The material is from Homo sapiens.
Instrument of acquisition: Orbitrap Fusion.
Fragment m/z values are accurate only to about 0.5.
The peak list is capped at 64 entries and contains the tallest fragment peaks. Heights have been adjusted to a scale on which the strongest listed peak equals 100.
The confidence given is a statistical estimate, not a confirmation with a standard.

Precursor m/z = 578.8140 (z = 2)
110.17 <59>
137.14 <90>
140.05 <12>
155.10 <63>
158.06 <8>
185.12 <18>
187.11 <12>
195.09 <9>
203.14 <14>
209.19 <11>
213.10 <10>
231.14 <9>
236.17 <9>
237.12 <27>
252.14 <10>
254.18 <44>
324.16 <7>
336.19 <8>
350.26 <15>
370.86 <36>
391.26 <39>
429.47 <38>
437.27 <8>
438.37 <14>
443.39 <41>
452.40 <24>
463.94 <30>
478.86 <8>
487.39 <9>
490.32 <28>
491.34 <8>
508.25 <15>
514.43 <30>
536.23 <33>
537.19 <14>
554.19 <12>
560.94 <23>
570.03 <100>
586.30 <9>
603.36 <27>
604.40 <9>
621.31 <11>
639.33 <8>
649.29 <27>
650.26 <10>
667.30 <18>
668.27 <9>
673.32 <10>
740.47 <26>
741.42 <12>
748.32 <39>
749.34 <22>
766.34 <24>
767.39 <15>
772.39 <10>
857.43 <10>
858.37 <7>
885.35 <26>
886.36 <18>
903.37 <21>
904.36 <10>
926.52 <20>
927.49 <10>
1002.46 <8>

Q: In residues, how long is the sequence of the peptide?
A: Peptide length = 10 residues.

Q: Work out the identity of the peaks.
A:
mz,ion
155.10,y1
254.18,y2
391.26,y3
490.32,y4
603.36,y5
740.47,y6
370.86,y6++
926.52,y8
463.94,y8++
514.43,y9++
231.14,b2
554.19,b5
667.30,b6
766.34,b7
903.37,b8
452.40,b8++
1002.46,b9
137.14,y1-H2O
236.17,y2-H2O
237.12,y2-NH3
213.10,b2-H2O
536.23,b5-H2O
649.29,b6-H2O
748.32,b7-H2O
885.35,b8-H2O
203.14,a2
639.33,a6
570.03,p-H2O++
110.17,imm H
491.34,y4 isotope
537.19,b5-H2O isotope
604.40,y5 isotope
650.26,b6-H2O isotope
668.27,b6 isotope
741.42,y6 isotope
749.34,b7-H2O isotope
767.39,b7 isotope
886.36,b8-H2O isotope
904.36,b8 isotope
927.49,y8 isotope

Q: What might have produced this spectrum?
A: ETGEHLVHVK[Label:13C(6)15N(2)] - 99%

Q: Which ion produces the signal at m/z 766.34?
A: The signal at m/z 766.34 corresponds to b7, namely the first 7 residues (ETGEHLV), charge 1+.

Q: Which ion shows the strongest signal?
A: That's p-H2O++ at m/z 570.03, in other words the whole peptide after loss of water.

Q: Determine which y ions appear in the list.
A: y1, y2, y3, y4, y5, y6, y8 and y9.